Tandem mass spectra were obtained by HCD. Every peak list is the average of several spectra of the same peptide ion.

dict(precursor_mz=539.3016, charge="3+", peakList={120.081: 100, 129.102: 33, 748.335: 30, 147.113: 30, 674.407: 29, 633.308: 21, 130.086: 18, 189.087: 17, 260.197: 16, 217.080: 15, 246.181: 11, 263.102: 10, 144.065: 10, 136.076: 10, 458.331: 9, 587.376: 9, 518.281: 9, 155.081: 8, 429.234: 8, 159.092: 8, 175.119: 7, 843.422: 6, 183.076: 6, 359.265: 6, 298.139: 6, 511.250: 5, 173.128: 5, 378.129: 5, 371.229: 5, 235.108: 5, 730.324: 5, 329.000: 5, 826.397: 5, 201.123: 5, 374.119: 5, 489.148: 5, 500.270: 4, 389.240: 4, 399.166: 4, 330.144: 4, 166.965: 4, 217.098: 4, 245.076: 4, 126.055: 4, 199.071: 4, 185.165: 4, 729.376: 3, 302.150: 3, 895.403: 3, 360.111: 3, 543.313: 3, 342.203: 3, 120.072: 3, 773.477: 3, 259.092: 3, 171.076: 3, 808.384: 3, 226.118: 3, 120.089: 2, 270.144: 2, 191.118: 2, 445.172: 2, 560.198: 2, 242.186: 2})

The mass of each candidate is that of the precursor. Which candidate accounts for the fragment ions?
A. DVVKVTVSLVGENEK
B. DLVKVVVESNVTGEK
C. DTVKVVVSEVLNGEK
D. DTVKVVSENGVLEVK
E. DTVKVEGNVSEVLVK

Which one? E, DTVKVEGNVSEVLVK.

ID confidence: very strong, 99%
Peak annotations: 129.102 -> y1-H2O; 147.113 -> y1; 674.407 -> y6; 130.086 -> y1-NH3; 189.087 -> a2; 217.080 -> b2; 246.181 -> y2; 458.331 -> y4; 587.376 -> y5; 429.234 -> int(SEVL); 843.422 -> b8; 359.265 -> y3; 298.139 -> b3-H2O; 826.397 -> b8-NH3; 199.071 -> b2-H2O; 729.376 -> b7; 543.313 -> b5; 342.203 -> int(EVL); 773.477 -> y7